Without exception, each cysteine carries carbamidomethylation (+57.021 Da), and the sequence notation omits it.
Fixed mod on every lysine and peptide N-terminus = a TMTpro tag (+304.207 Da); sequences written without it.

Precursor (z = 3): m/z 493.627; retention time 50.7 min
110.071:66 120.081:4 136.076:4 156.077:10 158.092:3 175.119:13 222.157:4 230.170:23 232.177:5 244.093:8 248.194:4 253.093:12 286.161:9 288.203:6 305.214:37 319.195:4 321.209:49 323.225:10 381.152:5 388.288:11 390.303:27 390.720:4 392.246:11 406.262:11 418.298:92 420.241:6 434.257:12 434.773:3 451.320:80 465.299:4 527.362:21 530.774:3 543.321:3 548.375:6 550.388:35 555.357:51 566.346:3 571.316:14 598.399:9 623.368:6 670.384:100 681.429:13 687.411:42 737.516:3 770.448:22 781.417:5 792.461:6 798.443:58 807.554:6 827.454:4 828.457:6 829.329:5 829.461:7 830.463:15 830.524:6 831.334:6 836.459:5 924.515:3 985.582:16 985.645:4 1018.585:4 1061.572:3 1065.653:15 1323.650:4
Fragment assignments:
m/z 110.071: immonium H
m/z 244.093: internal-DQ
m/z 253.093: internal-HD
m/z 305.214: cleaved tag
m/z 381.152: internal-HDQ
m/z 390.303: a1
m/z 390.720: b4-H2O(2+)
m/z 418.298: b1
m/z 451.320: y1
m/z 527.362: a2
m/z 550.388: y2
m/z 555.357: b2
m/z 670.384: b3
m/z 681.429: y3
m/z 770.448: a4
m/z 781.417: b4-NH3
m/z 792.461: y4-NH3
m/z 798.443: b4
m/z 924.515: y5
m/z 1061.572: y6
Possible identities:
  LHDQMVK [99%]
Calculated mass: 1477.8572 Da
Protein: Ubiquitin conjugation factor E4 A (Ube4a, E9Q735)
Residues: 525-531
Precursor neutral mass: 1477.859 Da
Stretches of unproven order: none

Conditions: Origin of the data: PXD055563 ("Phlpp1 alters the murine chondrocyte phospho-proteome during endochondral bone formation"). The sample derives from Mus musculus. Recorded for this sample: material: chondrocytes; extract: total protein (unenriched); fraction: 08. The proteins were cleaved with trypsin. The instrument was Orbitrap Fusion Lumos.